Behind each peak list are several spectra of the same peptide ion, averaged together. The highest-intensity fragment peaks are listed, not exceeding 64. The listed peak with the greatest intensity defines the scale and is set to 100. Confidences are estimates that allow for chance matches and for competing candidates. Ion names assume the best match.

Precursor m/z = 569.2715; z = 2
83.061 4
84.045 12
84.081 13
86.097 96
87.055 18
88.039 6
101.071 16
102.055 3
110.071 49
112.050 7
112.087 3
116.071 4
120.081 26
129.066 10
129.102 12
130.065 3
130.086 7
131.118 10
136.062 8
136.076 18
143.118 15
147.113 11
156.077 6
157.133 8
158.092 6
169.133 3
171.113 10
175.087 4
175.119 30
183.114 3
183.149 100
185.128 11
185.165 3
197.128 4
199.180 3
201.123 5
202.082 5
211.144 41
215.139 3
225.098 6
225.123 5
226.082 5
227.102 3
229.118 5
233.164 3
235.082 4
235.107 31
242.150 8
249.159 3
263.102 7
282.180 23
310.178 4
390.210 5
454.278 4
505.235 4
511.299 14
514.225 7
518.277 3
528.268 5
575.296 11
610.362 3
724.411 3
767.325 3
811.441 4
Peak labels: 175.12 y1 | 518.28 y4 | 575.30 y5 | 263.10 b2 | 158.09 y1-NH3 | 454.28 y4-CH4SO | 511.30 y5-CH4SO | 610.36 y6-CH4SO | 724.41 y7-CH4SO | 811.44 y8-CH4SO | 88.04 a1 | 235.11 a2 | 87.06 immonium N | 112.09 immonium R-NH3 | 120.08 immonium F
Best candidate: DFSNVGPM[Oxidation]VR (confidence 90%)
Elemental formula: C48H76N14O16S
Calculated monoisotopic mass: 1136.5284 Da
Intensity explained: 22%
Source protein: Formate hydrogenlyase subunit 5 (hycE, P16431)
Position in protein: 386-395
Protein's organism: Escherichia coli
Residues the ladder does not order: D1-F2, S3-V5, P7-V9

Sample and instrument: The sample was taken from Escherichia coli. Fragmentation: HCD.